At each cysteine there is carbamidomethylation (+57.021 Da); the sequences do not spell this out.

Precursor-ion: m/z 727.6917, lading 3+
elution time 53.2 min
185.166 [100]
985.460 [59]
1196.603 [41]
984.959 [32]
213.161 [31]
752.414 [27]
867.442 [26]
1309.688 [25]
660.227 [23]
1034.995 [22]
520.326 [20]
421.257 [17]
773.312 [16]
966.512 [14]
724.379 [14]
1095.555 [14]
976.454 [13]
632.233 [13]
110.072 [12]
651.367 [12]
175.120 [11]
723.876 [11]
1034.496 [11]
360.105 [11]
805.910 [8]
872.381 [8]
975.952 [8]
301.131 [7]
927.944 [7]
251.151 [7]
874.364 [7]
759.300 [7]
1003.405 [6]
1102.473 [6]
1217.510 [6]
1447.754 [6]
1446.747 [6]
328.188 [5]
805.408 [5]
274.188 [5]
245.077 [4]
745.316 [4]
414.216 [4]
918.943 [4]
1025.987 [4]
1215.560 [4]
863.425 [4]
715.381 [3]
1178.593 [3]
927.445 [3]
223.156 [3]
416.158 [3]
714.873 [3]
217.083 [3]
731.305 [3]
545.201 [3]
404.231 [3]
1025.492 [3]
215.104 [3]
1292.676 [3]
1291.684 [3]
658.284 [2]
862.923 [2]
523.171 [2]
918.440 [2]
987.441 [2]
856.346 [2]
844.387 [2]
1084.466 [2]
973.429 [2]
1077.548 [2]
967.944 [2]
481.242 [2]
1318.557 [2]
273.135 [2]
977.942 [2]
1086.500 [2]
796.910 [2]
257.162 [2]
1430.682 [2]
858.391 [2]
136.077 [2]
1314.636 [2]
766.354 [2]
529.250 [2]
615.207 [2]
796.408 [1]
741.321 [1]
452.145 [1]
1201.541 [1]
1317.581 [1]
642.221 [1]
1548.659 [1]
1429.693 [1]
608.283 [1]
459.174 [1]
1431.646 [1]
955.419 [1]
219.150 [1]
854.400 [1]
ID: IVDEDYHLTEVDTMVFVR - 99%
PTMs: none; Elemental formula: C97H149N23O32S; Matched intensity: 84%; Bond coverage: 17 of 17; Measured neutral mass: 2180.053 Da; Stretches of unproven order: none
Explained peaks: 175.120 -> y(1), 274.188 -> y(2), 421.257 -> y(3), 520.326 -> y(4), 651.367 -> y(5), 752.414 -> y(6), 867.442 -> y(7), 966.512 -> y(8), 1095.555 -> y(9), 1196.603 -> y(10), 1309.688 -> y(11), 1446.747 -> y(12), 723.876 -> y(12)++, 805.408 -> y(13)++, 862.923 -> y(14)++, 927.445 -> y(15)++, 984.959 -> y(16)++, 1034.496 -> y(17)++, 213.161 -> b(2), 328.188 -> b(3), 872.381 -> b(7), 985.460 -> b(8), 1215.560 -> b(10), 608.283 -> b(10)++, 1314.636 -> b(11), 257.162 -> y(2)-NH3, 404.231 -> y(3)-NH3, 1077.548 -> y(9)-H2O, 1178.593 -> y(10)-H2O, 1291.684 -> y(11)-H2O, 714.873 -> y(12)-H2O++, 796.408 -> y(13)-H2O++, 918.440 -> y(15)-H2O++, 975.952 -> y(16)-H2O++, 1025.492 -> y(17)-H2O++, 1025.987 -> y(17)-NH3++, 185.166 -> a(2), 844.387 -> a(7), 215.104 -> int VD, 217.083 -> int DT, 223.156 -> int HL-CO, 245.077 -> int DE, 251.151 -> int HL, 273.135 -> int YH-CO, 301.131 -> int YH, 360.105 -> int DED, 414.216 -> int YHL, 416.158 -> int DYH, 459.174 -> int VDED, 481.242 -> int HLTE, 523.171 -> int DEDY, 545.201 -> int EDYH, 110.072 -> imm H, 136.077 -> imm Y, 715.381 -> y(12)-H2O++ 13C, 724.379 -> y(12)++ 13C, 796.910 -> y(13)-H2O++ 13C, 805.910 -> y(13)++ 13C, 863.425 -> y(14)++ 13C, 918.943 -> y(15)-H2O++ 13C, 927.944 -> y(15)++ 13C, 976.454 -> y(16)-H2O++ 13C, 1034.995 -> y(17)++ 13C, 1447.754 -> y(12) 13C

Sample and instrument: Material from Homo sapiens was analysed. The digestion used trypsin. Tandem mass spectra were obtained by HCD.